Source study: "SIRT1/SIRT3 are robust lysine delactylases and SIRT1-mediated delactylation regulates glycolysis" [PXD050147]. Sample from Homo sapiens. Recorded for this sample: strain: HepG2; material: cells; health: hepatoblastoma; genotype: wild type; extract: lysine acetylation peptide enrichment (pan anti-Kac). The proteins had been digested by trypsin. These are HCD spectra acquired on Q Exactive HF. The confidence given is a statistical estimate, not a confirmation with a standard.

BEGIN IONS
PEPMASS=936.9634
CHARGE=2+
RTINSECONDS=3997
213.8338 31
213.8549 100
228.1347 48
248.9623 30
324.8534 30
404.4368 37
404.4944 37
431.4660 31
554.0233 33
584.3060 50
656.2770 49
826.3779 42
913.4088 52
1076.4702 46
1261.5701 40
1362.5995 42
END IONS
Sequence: LAVGK[+42.0106]TGQYSGIYDC[+57.0215]AK (90%)
Modified residues: acetylation on K5 and carbamidomethylation on C15
Elemental formula: C82H129N21O27S
Monoisotopic mass: 1871.9087 Da
Explained intensity: 40%
Bond coverage: 5 of 16
Source protein: Mitochondrial adenyl nucleotide antiporter SLC25A24 (SLC25A24, Q6NUK1)
Organism: Homo sapiens
Neutral mass: 1871.912 Da
Residues whose order the peaks leave open: L1-K5, T6-Q8, G11-I12, Y13-K17
Annotation:
  656.2770 y_5
  826.3779 y_7
  913.4088 y_8
  1076.4702 y_9
  1362.5995 y_12
  228.1347 internal AVG